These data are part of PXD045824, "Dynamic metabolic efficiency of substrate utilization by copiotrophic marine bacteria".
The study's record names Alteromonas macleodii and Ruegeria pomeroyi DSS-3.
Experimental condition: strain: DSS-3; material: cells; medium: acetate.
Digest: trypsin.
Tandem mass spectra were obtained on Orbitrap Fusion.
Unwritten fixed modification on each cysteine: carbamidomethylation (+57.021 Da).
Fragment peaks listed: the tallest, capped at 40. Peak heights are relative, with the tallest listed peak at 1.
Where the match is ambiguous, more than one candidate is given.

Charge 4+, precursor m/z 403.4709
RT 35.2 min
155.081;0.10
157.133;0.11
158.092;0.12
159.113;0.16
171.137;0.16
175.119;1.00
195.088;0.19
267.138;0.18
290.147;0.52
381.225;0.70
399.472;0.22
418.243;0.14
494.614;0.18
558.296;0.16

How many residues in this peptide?
The peptide is 13 residues long.

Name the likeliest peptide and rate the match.
ELRPVTRPEDKDR
Confidence in the match: 99%

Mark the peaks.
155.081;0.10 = none
157.133;0.11 = none
158.092;0.12 = y1-NH3
159.113;0.16 = none
171.137;0.16 = none
175.119;1.00 = y1
195.088;0.19 = none
267.138;0.18 = y4(2+)
290.147;0.52 = y2
381.225;0.70 = b3-H2O
399.472;0.22 = none
418.243;0.14 = y3
494.614;0.18 = y12(3+)
558.296;0.16 = y9(2+)

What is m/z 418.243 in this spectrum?
Ion y3 is the peak at m/z 418.243: the last 3 residues (KDR), charge 1+.

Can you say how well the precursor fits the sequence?
+0.5 ppm, based on a calculated m/z of 403.4707.

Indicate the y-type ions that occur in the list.
y1, y2, y3, y4, y9 and y12.